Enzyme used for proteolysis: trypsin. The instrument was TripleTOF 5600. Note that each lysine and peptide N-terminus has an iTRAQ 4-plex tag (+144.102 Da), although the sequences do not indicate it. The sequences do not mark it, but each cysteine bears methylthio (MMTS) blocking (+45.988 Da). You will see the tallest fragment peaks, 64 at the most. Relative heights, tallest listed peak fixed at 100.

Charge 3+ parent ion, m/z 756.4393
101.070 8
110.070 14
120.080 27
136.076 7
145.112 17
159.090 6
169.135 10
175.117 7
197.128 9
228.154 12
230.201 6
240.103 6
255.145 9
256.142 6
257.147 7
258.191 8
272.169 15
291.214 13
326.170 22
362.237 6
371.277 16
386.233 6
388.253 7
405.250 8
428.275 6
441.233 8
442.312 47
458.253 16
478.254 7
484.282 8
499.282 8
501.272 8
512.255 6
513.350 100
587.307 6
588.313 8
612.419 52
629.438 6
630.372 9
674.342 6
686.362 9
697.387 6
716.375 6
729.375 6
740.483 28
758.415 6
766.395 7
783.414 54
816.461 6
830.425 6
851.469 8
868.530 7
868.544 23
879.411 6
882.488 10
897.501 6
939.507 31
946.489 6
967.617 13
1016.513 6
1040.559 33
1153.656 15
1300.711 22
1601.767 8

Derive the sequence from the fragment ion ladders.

The precursor sits at m/z 756.4393 with charge 3+, so the neutral mass is 2266.296 Da.

y series, C-terminal residue first, counted from water plus a proton (19.018):
y1 175.117: +156.099 = R
y2 272.169: +97.052 = P
y3 458.253: +186.084 = W
y5 686.362: +228.109 = a gap that could be D + L/I, or E + V, or M + P
y6 783.414: +97.052 = P
y7 882.488: +99.074 = V
y8 939.507: +57.019 = G
y9 1040.559: +101.052 = T
y10 1153.656: +113.097 = L/I
y11 1300.711: +147.055 = F
MH+ - last y ion: 966.59 = a gap of unknown composition

From the N-terminus, the b series, with one proton (1.007) as its origin:
b1 258.191: +257.184 = L/I with the terminal +144.10
b2 371.277: +113.086 = L/I
b3 442.312: +71.035 = A
b4 513.350: +71.038 = A
b5 612.419: +99.069 = V
b6 740.483: +128.064 = Q
b7 868.544: +128.061 = Q
b8 967.617: +99.073 = V

These singly charged ions give only part of the sequence: LLAAVQQVFLTGVP{228.109}WPR. Each L may be isoleucine.

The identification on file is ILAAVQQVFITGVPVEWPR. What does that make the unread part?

The gap of 228.109 is VE, calculated 228.111.
The whole peptide comes to 2266.296 Da, against 2266.296 measured.

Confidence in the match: firm, 99%
Peak labels: Imm-Q 101.07 | Imm-F 120.08 | Imm-W 159.09 | internal VP-CO 169.14 | y(1) 175.12 | internal VP 197.13 | a(1) 230.20 | y(2)-NH3 255.15 | b(1) 258.19 | y(2) 272.17 | internal PVE 326.17 | b(2) 371.28 | y(3)-NH3 441.23 | b(3) 442.31 | y(3) 458.25 | internal PVEW 512.26 | b(4) 513.35 | b(5) 612.42 | y(5) 686.36 | b(6) 740.48 | y(6)-NH3 766.40 | y(6) 783.41 | b(7) 868.54 | y(7) 882.49 | y(8) 939.51 | b(8) 967.62 | y(9) 1040.56 | y(10) 1153.66 | y(11) 1300.71